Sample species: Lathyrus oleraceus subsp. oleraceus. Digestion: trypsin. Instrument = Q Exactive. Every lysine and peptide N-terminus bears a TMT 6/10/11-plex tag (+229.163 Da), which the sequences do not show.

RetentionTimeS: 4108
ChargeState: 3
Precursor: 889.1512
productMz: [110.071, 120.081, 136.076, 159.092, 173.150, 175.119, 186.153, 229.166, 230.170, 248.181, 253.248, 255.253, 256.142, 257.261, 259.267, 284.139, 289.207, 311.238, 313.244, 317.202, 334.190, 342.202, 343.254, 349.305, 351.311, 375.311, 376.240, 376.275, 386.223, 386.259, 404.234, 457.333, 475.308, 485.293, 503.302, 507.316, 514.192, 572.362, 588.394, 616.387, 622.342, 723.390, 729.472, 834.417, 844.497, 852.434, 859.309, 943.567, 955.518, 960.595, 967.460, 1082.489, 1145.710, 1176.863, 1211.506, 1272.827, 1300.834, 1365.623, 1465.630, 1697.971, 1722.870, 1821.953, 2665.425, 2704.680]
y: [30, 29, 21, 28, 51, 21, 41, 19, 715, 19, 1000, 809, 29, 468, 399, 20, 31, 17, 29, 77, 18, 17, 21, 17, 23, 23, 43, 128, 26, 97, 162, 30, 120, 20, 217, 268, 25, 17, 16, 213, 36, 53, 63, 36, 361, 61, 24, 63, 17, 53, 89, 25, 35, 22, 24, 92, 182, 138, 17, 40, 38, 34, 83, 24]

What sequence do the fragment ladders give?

Given a precursor m/z of 889.1512 and a charge of 3+, the neutral mass equals 2664.432 Da.

Here is the y series, read from the C-terminus and starting from water plus a proton (19.018):
y1 376.275: +357.257 = K(+229.16)
y2 507.316: +131.041 = M
y3 622.342: +115.026 = D
y4 723.390: +101.048 = T
y5 852.434: +129.044 = E
y6 967.460: +115.026 = D
y7 1082.489: +115.029 = D
y9 1365.623: +283.134 = a gap (could be P + W, in either order)
y10 1722.870: +357.247 = K(+229.16)
y11 1821.953: +99.083 = V
From the final y ion to the whole peptide (MH+): 843.49 = unidentified residues

b ladder as read from the N-terminus, with a proton (1.007) as the base:
b1 317.202: +316.195 = S with the terminal +229.16
b2 404.234: +87.032 = S
b3 503.302: +99.068 = V
b4 616.387: +113.085 = L/I
b5 729.472: +113.085 = L/I
b6 844.497: +115.025 = D
b7 943.567: +99.070 = V
b8 1300.834: +357.267 = K(+229.16)

The steps fix SSVLLDVK[283.134 Da]DDETDMK, where a mass stands for residues that they leave open. Each L may be isoleucine.

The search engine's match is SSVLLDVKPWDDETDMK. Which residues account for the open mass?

283.134 = PW (calculated 283.132)
Whole peptide: calculated 2664.429 Da, measured 2664.432.

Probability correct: 0.99
Assignments: 159.092 -> imm(W) | 230.170 -> intact tag | 289.207 -> a1 | 317.202 -> b1 | 342.202 -> int LLD | 376.240 -> a2 | 376.275 -> y1 | 386.223 -> b2-H2O | 404.234 -> b2 | 475.308 -> a3 | 485.293 -> b3-H2O | 503.302 -> b3 | 507.316 -> y2 | 514.192 -> int PWDD | 572.362 -> int DVK | 588.394 -> a4 | 616.387 -> b4 | 622.342 -> y3 | 723.390 -> y4 | 729.472 -> b5 | 834.417 -> y5-H2O | 844.497 -> b6 | 852.434 -> y5 | 943.567 -> b7 | 967.460 -> y6 | 1082.489 -> y7 | 1272.827 -> a8 | 1300.834 -> b8 | 1365.623 -> y9 | 1722.870 -> y10 | 1821.953 -> y11 | 2665.425 -> precursor